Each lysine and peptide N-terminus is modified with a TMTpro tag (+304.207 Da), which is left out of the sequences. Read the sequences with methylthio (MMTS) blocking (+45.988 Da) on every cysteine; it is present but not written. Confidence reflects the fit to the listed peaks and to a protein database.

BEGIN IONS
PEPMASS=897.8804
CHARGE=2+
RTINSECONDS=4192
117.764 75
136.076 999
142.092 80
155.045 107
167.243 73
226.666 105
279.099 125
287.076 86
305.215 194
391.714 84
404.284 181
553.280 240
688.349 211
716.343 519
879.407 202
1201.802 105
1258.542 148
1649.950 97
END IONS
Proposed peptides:
1. VCYYYDGDIGNY [70%]
What each peak is: b1 at 404.284 | b2 at 553.280 | b3 at 716.343 | b4 at 879.407 | y2-NH3 at 279.099 | a3 at 688.349 | Y immonium at 136.076 | intact tag at 305.215

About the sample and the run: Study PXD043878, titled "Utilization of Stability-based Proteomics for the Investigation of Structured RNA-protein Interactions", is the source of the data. Source organism: Homo sapiens. Experimental condition: strain: LNCaP; material: nuclear lysate. For digestion, trypsin was used. Instrument = Orbitrap Exploris 480; fragmentation = HCD.